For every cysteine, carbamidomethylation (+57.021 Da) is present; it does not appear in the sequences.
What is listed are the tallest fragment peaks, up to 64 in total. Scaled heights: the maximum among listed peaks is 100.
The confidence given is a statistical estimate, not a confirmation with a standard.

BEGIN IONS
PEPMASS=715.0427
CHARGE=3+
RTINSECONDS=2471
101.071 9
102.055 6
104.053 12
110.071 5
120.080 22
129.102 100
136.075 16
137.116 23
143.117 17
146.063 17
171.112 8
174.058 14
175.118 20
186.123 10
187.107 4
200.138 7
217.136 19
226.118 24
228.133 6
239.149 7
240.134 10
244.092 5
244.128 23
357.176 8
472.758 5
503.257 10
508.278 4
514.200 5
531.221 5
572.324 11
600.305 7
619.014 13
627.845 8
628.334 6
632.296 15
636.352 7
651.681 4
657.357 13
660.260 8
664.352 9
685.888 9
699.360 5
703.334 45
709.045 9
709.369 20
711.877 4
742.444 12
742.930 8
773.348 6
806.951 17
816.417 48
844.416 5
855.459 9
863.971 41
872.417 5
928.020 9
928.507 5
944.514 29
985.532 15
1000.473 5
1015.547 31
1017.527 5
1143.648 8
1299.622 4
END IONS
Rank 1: (+42.01)-MDKNELVQKAKLAEQAER
Certainty: 99%
Molecular formula: C90H155N27O31S | Calculated monoisotopic mass: 2142.1103 Da | Precursor error: -1.9 ppm | Share of listed intensity explained: 63% | Backbone bonds with an ion: 15 of 17 | Observed mass: 2142.106 Da
Peak identities: 101.07 (Imm-Q), 102.06 (Imm-E), 104.05 (Imm-M), 146.06 (a1), 174.06 (b1), 175.12 (y1), 200.14 (internal KA), 228.13 (internal VQ), 244.09 (internal NE), 244.13 (internal DK), 357.18 (internal NEL), 472.76 (y8^2), 503.26 (y4), 508.28 (y9^2), 514.20 (b4-NH3), 531.22 (b4), 572.32 (y10^2), 600.31 (b10^2), 619.01 (y16^3), 627.85 (y11-NH3^2), 632.30 (y5), 636.35 (y11^2), 657.36 (y17^3), 660.26 (b5), 664.35 (b11^2), 685.89 (y12^2), 703.33 (y6), 709.37 (precursor-NH3^3), 773.35 (b6), 806.95 (y14^2), 816.42 (y7), 844.42 (a7), 855.46 (y15-NH3^2), 863.97 (y15^2), 872.42 (b7), 928.02 (y16^2), 944.51 (y8), 985.53 (y17^2), 1000.47 (b8), 1015.55 (y9), 1143.65 (y10)

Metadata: Organism of origin: Homo sapiens. Recorded for this sample: material: cell lysate; method: SILAC, Q Exactive; silac pair: MCF-10A vs MCF-7. The digest was prepared with trypsin. MS2 fragmentation method: HCD.